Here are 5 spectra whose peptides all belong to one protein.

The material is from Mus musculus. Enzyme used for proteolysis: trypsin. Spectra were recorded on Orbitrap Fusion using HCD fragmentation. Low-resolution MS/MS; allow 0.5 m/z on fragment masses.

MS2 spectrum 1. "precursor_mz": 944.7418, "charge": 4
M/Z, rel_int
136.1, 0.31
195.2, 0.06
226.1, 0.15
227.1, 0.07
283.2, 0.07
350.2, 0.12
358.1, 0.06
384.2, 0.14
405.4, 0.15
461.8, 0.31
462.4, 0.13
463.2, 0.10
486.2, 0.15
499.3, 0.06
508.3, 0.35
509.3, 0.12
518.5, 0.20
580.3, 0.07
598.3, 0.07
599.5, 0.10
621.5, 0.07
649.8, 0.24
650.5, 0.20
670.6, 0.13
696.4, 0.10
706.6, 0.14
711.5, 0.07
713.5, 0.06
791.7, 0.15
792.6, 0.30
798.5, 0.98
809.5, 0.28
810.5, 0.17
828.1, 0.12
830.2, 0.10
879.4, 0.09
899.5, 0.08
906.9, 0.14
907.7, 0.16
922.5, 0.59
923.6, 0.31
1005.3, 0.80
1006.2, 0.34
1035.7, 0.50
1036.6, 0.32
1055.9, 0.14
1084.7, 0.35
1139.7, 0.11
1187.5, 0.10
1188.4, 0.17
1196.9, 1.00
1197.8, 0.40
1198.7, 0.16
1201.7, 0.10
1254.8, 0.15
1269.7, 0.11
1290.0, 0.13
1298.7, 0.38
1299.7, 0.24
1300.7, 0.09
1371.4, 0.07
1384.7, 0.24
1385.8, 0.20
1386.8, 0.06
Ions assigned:
y4	508.3
y5	621.5
y10	1201.7
y11	1298.7
y12^2+	706.6
y14^2+	828.1
y16^2+	906.9
y18^2+	1005.3
y18^3+	670.6
y19^2+	1055.9
y22^2+	1196.9
y22^3+	798.5
y24^2+	1290.0
y25^2+	1371.4
b2	195.2
b3	358.1
b4	486.2
b6	696.4
b7	809.5
b7^2+	405.4
b8	922.5
b8^2+	461.8
b9	1035.7
b9^2+	518.5
b11	1269.7
b12	1384.7
y7-17	879.4
b5-18^2+	283.2
immonium Y	136.1
y4 iso1	509.3
b7 iso1	810.5
b8 iso1	923.6
b9 iso1	1036.6
y11 iso1	1299.7
b12 iso1	1385.8
Candidates, best first: {"GHYQPLLLLYADPQGTPVSAQDLPPHAQFLPYTK": "high"}

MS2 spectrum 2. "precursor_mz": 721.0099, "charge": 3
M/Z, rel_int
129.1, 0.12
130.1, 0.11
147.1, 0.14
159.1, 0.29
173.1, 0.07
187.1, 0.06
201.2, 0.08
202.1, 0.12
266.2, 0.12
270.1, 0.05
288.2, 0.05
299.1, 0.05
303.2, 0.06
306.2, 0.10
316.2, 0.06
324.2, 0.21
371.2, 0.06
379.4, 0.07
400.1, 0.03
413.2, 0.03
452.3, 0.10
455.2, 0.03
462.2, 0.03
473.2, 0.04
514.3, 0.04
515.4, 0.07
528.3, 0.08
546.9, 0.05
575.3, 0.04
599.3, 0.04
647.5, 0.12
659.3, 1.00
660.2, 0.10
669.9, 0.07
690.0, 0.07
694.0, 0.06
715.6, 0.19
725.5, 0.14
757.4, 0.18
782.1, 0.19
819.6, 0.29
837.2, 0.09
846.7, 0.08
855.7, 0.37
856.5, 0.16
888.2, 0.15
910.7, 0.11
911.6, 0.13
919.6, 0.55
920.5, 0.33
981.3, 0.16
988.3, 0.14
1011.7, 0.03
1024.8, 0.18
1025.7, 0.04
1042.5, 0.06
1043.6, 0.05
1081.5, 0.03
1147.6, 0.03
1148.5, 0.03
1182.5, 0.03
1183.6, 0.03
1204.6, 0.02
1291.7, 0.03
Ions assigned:
y1	147.1
y3	303.2
y5	528.3
y9^2+	515.4
y12^2+	690.0
y13^2+	725.5
y14^2+	782.1
y15^2+	855.7
y16^2+	919.6
y17^2+	988.3
y17^3+	659.3
b2	187.1
b3	324.2
b4	452.3
b5	599.3
y1-18	129.1
y4-18	413.2
y16-18^2+	910.7
b3-18	306.2
a2	159.1
Candidates, best first: {"SVHQFLAMCDRDETPQGVK": "high"}

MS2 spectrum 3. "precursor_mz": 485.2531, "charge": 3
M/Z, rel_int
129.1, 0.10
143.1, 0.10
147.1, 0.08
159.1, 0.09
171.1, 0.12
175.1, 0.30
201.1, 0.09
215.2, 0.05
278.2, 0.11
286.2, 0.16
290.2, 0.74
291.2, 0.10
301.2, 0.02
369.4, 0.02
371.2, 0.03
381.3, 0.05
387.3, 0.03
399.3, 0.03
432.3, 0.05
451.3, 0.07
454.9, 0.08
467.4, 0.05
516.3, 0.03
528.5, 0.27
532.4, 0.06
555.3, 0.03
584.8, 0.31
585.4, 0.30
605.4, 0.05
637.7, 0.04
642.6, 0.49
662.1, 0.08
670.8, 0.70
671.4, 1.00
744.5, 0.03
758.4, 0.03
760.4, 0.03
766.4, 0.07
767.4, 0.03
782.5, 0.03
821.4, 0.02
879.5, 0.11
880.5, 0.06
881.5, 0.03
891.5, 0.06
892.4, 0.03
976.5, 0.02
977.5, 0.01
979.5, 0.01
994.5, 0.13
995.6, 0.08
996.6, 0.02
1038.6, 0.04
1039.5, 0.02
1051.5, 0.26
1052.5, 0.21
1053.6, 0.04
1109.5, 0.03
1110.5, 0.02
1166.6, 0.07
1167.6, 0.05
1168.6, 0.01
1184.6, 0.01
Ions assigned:
y1	175.1
y2	290.2
y5	605.4
y7^2+	454.9
y8^2+	528.5
y9^2+	584.8
y10^2+	642.6
y11^2+	670.8
b2	171.1
b3	286.2
b4	399.3
y3-18	387.3
y7-17	891.5
y8-17	1038.6
a2	143.1
a4	371.2
y7-17 iso1	892.4
y8-17 iso1	1039.5
Candidates, best first: {"LGDLFFRVTDDR": "high"}

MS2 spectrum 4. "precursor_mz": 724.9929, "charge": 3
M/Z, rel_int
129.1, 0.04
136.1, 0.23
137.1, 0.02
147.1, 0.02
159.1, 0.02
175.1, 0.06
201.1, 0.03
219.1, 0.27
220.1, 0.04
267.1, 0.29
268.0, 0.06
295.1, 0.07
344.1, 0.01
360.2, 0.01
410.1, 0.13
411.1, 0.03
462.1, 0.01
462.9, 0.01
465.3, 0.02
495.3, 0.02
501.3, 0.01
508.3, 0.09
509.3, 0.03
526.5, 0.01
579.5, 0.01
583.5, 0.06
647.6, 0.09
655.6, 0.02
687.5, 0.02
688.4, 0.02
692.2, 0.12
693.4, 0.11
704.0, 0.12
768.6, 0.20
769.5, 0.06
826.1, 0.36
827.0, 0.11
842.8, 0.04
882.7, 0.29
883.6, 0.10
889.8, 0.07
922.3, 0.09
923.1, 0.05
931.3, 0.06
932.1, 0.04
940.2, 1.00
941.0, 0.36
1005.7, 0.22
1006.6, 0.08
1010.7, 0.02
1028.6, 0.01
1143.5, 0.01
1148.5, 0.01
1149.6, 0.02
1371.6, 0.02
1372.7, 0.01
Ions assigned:
y1	175.1
y4	508.3
y10^2+	583.5
y11^2+	647.6
y12^2+	704.0
y13^2+	768.6
y14^2+	826.1
y15^2+	882.7
y16^2+	940.2
y17^2+	1005.7
b2	295.1
b3	410.1
y6-18	692.2
a2	267.1
immonium Y	136.1
b3 iso1	411.1
y4 iso1	509.3
Candidates, best first: {"YMDLDELQNQGRSDGFER": "high"}

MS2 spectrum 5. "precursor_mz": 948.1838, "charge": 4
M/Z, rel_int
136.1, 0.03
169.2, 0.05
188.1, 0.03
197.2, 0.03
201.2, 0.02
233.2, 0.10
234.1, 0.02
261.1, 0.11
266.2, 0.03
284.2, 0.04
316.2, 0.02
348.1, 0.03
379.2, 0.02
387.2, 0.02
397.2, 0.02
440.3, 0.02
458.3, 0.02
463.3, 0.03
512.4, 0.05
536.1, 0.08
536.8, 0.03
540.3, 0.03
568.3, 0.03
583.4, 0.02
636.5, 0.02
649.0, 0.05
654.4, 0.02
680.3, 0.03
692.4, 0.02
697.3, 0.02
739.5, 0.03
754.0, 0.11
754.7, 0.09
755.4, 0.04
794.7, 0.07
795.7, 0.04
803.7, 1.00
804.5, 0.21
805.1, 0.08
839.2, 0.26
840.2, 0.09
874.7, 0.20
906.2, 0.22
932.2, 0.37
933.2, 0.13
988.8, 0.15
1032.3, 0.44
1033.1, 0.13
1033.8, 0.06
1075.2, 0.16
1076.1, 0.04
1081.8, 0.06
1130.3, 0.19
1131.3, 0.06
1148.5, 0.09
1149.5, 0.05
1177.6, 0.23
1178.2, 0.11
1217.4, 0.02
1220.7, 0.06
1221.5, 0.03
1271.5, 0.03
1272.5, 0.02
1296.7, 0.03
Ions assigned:
y4	463.3
y11	1296.7
y11^2+	649.0
y14^2+	803.7
y15^2+	839.2
y16^2+	874.7
y17^2+	932.2
y18^2+	988.8
y19^2+	1032.3
y20^2+	1081.8
y21^2+	1130.3
y21^3+	754.0
y23^2+	1217.4
y30^3+	1075.2
y32^3+	1148.5
y33^3+	1177.6
b2	261.1
b3	348.1
b5	568.3
b6	697.3
b4-18	387.2
a2	233.2
immonium Y	136.1
Candidates, best first: {"MESGYESSERNSSSPVSLDAAPPDSVNVYRDQSTK": "high"}

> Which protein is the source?
Ubiquitin carboxyl-terminal hydrolase 54 (Usp54, Q8BL06).